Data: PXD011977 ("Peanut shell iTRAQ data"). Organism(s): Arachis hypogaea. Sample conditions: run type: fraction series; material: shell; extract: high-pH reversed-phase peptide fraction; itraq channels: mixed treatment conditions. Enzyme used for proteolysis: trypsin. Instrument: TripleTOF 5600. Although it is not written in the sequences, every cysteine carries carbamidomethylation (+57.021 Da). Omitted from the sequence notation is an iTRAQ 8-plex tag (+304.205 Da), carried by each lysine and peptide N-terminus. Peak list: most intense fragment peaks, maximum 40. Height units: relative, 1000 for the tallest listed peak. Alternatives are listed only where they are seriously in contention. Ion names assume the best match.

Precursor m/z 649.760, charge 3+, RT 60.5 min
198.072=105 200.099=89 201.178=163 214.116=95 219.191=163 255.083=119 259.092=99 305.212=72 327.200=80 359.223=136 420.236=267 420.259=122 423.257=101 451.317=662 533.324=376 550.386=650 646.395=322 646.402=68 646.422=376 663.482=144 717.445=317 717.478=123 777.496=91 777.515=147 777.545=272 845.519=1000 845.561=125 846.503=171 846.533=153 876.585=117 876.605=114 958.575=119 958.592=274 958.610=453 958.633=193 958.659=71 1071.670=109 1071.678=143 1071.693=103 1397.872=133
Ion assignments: y1 at 451.317, y2 at 550.386, y3 at 663.482, y4 at 777.515, y5 at 876.585, b1 at 420.236, b2 at 533.324, b3 at 646.402, b4 at 717.445, b5 at 845.519, b6 at 958.592, b7 at 1071.670, b10 at 1397.872, LVN internal at 327.200, cleaved tag at 305.212
Call: DLLAQLLVNLVK
Reliability: 0.99
Modifications: only the fixed ones
Molecular formula: C76[13C]14H159N21[15N]2O23
Bonds covered: 11 of 11
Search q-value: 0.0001
Residues whose order the peaks leave open: none